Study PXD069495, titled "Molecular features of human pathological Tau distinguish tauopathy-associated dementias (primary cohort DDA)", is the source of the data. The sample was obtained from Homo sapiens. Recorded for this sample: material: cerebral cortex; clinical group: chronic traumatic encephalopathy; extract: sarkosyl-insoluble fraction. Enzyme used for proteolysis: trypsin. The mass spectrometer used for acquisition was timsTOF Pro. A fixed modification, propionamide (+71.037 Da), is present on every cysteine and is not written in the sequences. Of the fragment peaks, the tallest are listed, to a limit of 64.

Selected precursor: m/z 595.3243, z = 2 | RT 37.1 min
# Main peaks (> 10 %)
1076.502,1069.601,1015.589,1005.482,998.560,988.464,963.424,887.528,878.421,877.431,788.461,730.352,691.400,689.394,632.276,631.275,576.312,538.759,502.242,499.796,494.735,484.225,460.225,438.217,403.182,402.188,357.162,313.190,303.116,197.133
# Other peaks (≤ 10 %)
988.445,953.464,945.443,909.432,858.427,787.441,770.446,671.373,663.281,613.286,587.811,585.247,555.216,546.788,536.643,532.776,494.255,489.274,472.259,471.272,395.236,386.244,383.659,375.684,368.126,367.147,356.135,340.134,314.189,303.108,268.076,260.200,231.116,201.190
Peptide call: CQVVISSNLR (99%)
Modified residues: only the fixed ones | Molecular formula: C49H88N16O16S | Explained intensity: 44% | Backbone bonds with an ion: 6 of 9 | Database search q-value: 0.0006 | Protein: Solute carrier family 12 member 5 (SLC12A5, Q9H2X9) | Position in protein: 765-774 | Species: Homo sapiens | Measured neutral mass: 1188.634 Da | Residues whose order the peaks leave open: S7-R10
Peaks accounted for: 489.274 is y4; 576.312 is y5; 689.394 is y6; 788.461 is y7; 887.528 is y8; 1015.589 is y9; 303.116 is b2; 402.188 is b3; 471.272 is y4-H2O; 472.259 is y4-NH3; 671.373 is y6-H2O; 770.446 is y7-H2O; 998.560 is y9-NH3; 484.225 is b4-NH3